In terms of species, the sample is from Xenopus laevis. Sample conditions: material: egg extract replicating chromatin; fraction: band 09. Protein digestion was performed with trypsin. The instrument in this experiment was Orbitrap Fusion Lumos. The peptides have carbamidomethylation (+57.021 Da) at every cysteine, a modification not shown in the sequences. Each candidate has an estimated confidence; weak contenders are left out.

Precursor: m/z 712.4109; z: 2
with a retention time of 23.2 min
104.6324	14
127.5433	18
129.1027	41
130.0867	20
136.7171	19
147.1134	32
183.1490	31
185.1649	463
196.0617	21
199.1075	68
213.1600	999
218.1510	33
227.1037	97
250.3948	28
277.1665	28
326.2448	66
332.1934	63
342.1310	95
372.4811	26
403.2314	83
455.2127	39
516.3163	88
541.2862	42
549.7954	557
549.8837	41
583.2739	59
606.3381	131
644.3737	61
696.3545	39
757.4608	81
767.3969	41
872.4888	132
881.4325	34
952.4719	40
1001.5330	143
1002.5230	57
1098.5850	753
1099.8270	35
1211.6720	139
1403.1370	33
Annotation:
147.1134,y1
218.1510,y2
332.1934,y3
403.2314,y4
516.3163,y5
644.3737,y6
757.4608,y7
872.4888,y8
1001.5330,y9
1098.5850,y10
549.7954,y10^2
1211.6720,y11
606.3381,y11^2
213.1600,b2
326.2448,b3
129.1027,y1-H2O
130.0867,y1-NH3
541.2862,y10-NH3^2
185.1649,a2
199.1075,internal-PE-CO
227.1037,internal-PE
342.1310,internal-PED
455.2127,internal-LPED
583.2739,internal-PEDLQ
696.3545,internal-PEDLQL
Peptide: VILPEDLQLANAK
Confidence: near certain
Formula: C64H110N16O20
Calculated monoisotopic mass: 1422.8082 Da
Mass error: -0.7 ppm
Explained intensity: 90%
Bonds covered: 11 of 12
Stretches of unproven order: V1-I2